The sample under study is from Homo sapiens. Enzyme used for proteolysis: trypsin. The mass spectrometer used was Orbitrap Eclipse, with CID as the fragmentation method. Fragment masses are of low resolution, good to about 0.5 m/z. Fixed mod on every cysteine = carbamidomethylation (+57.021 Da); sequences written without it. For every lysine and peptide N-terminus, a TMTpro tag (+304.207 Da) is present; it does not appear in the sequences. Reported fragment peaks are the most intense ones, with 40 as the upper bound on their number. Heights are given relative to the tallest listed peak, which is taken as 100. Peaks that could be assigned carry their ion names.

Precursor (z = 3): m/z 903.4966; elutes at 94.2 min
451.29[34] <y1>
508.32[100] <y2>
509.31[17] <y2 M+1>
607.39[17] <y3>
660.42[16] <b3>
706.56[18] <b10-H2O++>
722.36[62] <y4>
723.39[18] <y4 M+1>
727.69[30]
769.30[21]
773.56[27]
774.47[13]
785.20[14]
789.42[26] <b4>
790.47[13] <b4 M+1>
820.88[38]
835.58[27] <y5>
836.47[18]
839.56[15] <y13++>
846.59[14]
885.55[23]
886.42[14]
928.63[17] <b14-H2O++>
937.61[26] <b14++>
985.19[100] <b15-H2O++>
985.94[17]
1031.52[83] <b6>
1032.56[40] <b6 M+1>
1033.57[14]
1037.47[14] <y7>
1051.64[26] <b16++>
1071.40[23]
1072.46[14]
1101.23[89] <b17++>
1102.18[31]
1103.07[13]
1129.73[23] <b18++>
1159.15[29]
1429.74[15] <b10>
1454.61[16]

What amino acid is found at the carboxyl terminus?
Lysine [K].

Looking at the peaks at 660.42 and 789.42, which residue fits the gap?
That is a gap of 129.00, so it matches glutamate (E) (residue mass 129.04).

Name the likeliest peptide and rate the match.
  ELIELEPDSVIEDSIDVGK (99%)

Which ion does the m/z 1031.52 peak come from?
m/z 1031.52: b6, the first 6 residues (ELIELE), charge 1+.